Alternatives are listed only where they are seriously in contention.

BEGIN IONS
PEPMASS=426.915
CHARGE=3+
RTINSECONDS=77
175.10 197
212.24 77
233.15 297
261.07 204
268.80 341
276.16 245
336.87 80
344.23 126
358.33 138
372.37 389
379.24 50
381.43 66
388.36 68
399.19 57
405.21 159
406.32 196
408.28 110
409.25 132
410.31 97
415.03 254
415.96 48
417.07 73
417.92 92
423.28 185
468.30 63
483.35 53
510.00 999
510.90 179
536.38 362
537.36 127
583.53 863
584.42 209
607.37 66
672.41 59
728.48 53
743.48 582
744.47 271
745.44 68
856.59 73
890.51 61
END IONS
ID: LFKPWAIFTR - 99%
Theoretical neutral mass: 1277.7285 Da
Intensity explained: 77%
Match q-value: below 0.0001
Observed mass: 1277.723 Da
Stretches of unproven order: P4-W5
Peak assignments: [(175.10, "y1"), (276.16, "y2"), (423.28, "y3"), (212.24, "y3²⁺"), (536.38, "y4"), (268.80, "y4²⁺"), (607.37, "y5"), (890.51, "y7"), (510.00, "y8²⁺"), (583.53, "y9²⁺"), (261.07, "b2"), (672.41, "b5"), (336.87, "b5²⁺"), (743.48, "b6"), (372.37, "b6²⁺"), (856.59, "b7"), (405.21, "y3-H2O"), (406.32, "y3-NH3"), (388.36, "y6-H2O²⁺"), (468.30, "b4-H2O"), (233.15, "a2"), (537.36, "y4 isotope"), (744.47, "b6 isotope")]

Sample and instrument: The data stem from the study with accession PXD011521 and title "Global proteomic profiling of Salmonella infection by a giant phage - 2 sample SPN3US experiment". Protease: trypsin. Recorded on LTQ Orbitrap Velos. Low-resolution MS/MS; allow 0.5 m/z on fragment masses.